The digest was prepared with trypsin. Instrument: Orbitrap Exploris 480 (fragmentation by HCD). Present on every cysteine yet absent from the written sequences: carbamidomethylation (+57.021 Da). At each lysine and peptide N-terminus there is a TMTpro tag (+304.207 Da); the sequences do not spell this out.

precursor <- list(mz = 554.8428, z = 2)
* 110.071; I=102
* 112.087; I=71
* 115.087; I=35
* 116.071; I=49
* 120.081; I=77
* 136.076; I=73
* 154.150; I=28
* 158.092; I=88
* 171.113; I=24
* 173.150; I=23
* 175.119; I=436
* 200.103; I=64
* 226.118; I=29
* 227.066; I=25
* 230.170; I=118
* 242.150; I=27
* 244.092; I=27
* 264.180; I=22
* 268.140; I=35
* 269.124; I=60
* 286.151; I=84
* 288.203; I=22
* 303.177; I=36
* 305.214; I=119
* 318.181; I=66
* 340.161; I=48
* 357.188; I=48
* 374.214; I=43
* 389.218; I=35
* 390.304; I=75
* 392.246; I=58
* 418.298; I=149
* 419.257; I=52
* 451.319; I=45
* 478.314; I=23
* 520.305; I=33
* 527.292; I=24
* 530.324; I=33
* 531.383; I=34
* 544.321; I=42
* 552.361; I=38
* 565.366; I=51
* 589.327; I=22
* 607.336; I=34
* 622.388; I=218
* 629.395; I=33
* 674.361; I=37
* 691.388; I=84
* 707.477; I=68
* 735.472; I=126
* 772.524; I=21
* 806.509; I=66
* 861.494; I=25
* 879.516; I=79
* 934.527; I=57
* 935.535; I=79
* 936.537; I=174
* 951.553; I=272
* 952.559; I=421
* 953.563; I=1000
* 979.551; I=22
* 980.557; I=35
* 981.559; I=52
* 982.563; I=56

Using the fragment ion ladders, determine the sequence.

The neutral mass of the precursor (m/z 554.8428, 2+) is 1107.671 Da.

The y series goes from the C-terminus, and its starting value is water plus a proton (19.018):
y1 175.119: +156.101 = R
y2 303.177: +128.058 = Q
y3 374.214: +71.037 = A
y5 544.321: +170.107 = a gap that could be A + V, or G + L/I
y6 691.388: +147.067 = F
From the last y ion to the intact peptide (MH+): 417.29 = L/I with the terminal +304.21

b ions, from the N-terminus, starting at a proton (1.007):
b1 418.298: +417.291 = L/I with the terminal +304.21
b2 565.366: +147.068 = F
b3 622.388: +57.022 = G
b4 735.472: +113.084 = L/I
b5 806.509: +71.037 = A
From the last b ion up to MH+ less water: 284.16 = a gap that could be Q + R

The peptide that matches is LFGLAQR, with a calculated mass of 1107.673 Da. These steps cannot tell L from I.

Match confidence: confident, 99%
Peak assignments: y1 = 175.119, y2 = 303.177, y3 = 374.214, y5 = 544.321, y6 = 691.388, b1 = 418.298, b2 = 565.366, b3 = 622.388, b4 = 735.472, b5 = 806.509, y1-NH3 = 158.092, y2-NH3 = 286.151, y3-NH3 = 357.188, y5-NH3 = 527.292, y6-NH3 = 674.361, a1 = 390.304, a4 = 707.477, int. GLA = 242.150, int. FGL = 318.181, int. FGLA = 389.218, immonium R-NH3 = 112.087, immonium F = 120.081, intact tag = 305.214